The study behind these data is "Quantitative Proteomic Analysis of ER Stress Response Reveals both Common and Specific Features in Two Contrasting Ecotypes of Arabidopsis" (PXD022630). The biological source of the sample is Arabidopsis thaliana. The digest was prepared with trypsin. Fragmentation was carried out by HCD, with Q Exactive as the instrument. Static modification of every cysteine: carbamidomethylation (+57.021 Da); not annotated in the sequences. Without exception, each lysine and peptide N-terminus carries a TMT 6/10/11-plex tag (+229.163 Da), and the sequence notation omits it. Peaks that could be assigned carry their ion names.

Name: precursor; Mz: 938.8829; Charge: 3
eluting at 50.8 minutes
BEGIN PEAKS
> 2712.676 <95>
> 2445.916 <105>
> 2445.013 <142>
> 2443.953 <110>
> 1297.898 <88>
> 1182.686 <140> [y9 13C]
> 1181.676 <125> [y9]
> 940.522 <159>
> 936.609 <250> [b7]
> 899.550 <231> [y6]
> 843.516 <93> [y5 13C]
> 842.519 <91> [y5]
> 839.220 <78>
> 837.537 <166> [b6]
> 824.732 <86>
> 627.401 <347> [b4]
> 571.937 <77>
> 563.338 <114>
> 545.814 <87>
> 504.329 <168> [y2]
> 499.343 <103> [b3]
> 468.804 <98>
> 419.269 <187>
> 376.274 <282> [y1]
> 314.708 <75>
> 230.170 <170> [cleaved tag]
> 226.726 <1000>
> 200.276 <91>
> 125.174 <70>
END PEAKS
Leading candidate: LGVQPLVVELDQLGPQGPQLQK
Estimated confidence: 0.90
PTMs: only the fixed ones
Chemical formula: C122[13C]8H218N30[15N]2O36
Explained intensity: 45%
Bond coverage: 9 of 21